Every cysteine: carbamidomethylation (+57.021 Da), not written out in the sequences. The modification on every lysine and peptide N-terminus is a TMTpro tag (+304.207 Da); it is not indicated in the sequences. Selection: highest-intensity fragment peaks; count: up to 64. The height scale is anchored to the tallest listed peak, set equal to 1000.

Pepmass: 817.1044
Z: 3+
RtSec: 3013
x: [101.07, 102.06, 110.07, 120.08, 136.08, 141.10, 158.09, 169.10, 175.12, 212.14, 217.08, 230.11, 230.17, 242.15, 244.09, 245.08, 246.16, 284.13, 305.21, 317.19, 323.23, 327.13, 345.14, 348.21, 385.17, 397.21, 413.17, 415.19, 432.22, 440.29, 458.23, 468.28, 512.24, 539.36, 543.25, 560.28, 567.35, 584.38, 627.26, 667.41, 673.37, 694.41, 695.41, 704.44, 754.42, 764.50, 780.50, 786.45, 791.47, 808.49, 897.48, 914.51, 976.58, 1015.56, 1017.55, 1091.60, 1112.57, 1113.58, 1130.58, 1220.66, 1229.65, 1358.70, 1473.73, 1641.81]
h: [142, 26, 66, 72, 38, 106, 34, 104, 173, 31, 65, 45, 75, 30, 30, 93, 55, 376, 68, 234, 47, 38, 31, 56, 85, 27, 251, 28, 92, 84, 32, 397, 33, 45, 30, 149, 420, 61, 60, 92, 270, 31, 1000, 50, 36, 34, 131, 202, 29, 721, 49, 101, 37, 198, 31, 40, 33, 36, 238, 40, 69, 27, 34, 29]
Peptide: YVQLPADEVDTQLLQDAAR
Confidence: near certain, 99%
Close rivals: n/a
PTMs: only the fixed ones; Theoretical neutral mass: 2448.2821 Da; Intensity explained: 91%; Backbone bonds with an ion: 17 of 18; From protein: U6 snRNA-associated Sm-like protein LSm2 (Lsm2, O35900); Residues whose order the peaks leave open: P5-A6
Annotation:
101.07  immonium Q
102.06  immonium E
136.08  immonium Y
141.10  int. PA-28
158.09  y1-17
169.10  int. PA
175.12  y1
217.08  int. DT
230.11  int. TQ
242.15  int. QL
244.09  int. QD
245.08  int. DE
246.16  y2
284.13  int. PAD
305.21  whole tag
317.19  y3
327.13  int. DTQ-18
345.14  int. DTQ
397.21  int. LPAD
413.17  int. PADE
415.19  y4-17
432.22  y4
440.29  a1
458.23  int. DTQL
468.28  b1
512.24  int. PADEV
539.36  a2
543.25  y5-17
560.28  y5
567.35  b2
627.26  int. PADEVD
667.41  a3
673.37  y6
695.41  b3
780.50  a4
786.45  y7
791.47  b4-17
808.49  b4
897.48  y8-17
914.51  y8
976.58  b6
1015.56  y9
1091.60  b7
1112.57  y10-18
1113.58  y10-18 iso1
1130.58  y10
1220.66  b8
1229.65  y11
1358.70  y12
1473.73  y13
1641.81  y15

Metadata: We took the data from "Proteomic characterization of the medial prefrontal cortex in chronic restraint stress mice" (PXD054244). Source species: Mus musculus. Sample details: material: medial prefrontal cortex. Digestion: trypsin. Run on Orbitrap Fusion Lumos.